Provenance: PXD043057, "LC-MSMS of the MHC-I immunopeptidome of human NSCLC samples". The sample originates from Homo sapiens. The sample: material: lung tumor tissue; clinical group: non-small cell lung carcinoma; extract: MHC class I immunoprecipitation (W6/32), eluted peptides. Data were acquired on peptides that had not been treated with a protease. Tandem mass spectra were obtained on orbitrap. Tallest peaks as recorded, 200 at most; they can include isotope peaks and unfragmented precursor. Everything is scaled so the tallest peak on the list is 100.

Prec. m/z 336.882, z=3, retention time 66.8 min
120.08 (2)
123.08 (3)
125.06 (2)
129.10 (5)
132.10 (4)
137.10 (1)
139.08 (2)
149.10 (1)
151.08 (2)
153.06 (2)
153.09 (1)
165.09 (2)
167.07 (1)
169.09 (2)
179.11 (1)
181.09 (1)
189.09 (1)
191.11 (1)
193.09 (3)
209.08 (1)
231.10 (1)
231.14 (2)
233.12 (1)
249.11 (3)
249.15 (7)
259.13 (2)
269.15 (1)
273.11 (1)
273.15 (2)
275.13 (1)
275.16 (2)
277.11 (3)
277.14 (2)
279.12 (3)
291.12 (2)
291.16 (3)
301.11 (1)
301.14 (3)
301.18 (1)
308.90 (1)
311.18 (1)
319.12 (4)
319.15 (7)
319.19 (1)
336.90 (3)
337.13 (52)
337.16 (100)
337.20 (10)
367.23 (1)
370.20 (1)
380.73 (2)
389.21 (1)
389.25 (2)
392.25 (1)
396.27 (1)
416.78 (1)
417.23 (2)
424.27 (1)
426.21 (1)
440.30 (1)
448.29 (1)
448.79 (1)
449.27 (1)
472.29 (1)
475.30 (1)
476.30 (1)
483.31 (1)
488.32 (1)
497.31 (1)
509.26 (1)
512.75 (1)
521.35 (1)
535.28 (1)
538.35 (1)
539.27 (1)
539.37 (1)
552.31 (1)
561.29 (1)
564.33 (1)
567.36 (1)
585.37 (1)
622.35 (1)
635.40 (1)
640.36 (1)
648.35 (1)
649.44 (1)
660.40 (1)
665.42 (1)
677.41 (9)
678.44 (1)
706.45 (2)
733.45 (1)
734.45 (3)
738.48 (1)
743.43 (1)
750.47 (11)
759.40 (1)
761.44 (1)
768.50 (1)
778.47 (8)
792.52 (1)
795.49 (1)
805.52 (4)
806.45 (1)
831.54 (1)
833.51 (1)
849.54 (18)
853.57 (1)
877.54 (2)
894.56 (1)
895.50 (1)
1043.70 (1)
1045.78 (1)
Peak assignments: 132.10 y1 +I, 488.32 y4 +RTV, 585.37 y5 +P, 311.18 b3 +GPR, 424.27 b4 +L, 778.47 b7 +PRT, 877.54 b8 +V, 567.36 y5-H2O, 660.40 b6-NH3, 761.44 b7-NH3, 380.73 b7-H2O²⁺, 396.27 a4, 750.47 a7, 849.54 a8
Plausible peptides:
1. GPRLPRTVI - 99%
Modifications: none | Monoisotopic mass: 1007.6240 Da | Bond coverage: 5 of 8 | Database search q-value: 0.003 | Protein's organism: Homo sapiens